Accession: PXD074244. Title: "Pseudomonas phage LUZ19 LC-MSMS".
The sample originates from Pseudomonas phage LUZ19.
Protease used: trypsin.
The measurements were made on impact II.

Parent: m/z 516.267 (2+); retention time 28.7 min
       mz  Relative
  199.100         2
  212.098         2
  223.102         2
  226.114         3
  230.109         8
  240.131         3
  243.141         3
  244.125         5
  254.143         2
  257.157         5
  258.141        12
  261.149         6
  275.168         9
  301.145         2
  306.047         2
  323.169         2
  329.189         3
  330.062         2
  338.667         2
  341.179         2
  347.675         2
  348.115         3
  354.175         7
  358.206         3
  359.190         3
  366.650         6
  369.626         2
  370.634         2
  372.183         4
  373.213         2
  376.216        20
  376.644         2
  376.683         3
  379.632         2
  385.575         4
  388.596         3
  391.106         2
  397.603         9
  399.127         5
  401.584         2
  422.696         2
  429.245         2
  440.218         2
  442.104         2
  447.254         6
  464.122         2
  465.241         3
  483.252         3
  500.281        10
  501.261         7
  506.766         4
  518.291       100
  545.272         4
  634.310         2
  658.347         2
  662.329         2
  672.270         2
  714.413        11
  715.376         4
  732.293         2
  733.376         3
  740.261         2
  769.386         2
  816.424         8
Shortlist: no confident match
Neutral mass: 1030.519 Da